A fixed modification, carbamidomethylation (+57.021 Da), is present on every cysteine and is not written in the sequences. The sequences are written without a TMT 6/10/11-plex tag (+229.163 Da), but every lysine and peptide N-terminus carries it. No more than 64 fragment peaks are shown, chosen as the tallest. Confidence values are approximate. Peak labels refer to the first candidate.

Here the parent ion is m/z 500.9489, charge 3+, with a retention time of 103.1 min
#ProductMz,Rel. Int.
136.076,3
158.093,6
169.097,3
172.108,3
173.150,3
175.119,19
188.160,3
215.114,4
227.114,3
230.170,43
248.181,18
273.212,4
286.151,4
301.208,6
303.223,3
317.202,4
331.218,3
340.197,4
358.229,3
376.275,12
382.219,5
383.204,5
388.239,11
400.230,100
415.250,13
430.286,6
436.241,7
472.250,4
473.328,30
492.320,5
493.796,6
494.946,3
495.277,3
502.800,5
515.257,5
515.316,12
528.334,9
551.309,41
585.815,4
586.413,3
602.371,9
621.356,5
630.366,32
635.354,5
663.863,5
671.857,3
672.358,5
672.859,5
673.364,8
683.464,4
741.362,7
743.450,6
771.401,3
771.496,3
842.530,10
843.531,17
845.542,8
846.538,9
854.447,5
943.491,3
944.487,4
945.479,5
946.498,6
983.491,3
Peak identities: 175.12 is y1; 400.23 is y4; 515.26 is y5; 436.24 is y8^2+; 585.82 is y11^2+; 331.22 is b1; 388.24 is b2; 630.37 is b4; 743.45 is b5; 493.80 is b7^2+; 551.31 is b8^2+; 635.35 is b10^2+; 663.86 is b11^2+; 158.09 is y1-NH3; 215.11 is y2-NH3; 286.15 is y3-NH3; 382.22 is y4-H2O; 383.20 is y4-NH3; 741.36 is y7-NH3; 854.45 is y8-NH3; 983.49 is y9-NH3; 303.22 is a1; 473.33 is a3; 602.37 is a4; 494.95 is prec-H2O^3+; 495.28 is prec-NH3^3+; 169.10 is int PA; 472.25 is int LSRD; 230.17 is intact tag
Putative IDs: {"TGLELSRDPAGR": "firm, 99%"}
Modified residues: only the fixed ones; Molecular formula: C60[13C]4H110N19[15N]O21; Mass error: -0.7 ppm; From protein: Phospholipid transfer protein (PLTP, P55058); Observed mass: 1499.825 Da

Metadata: Sample from Homo sapiens. Protease for the digest: trypsin. The peptide ions were fragmented by HCD; the mass spectrometer was Q Exactive.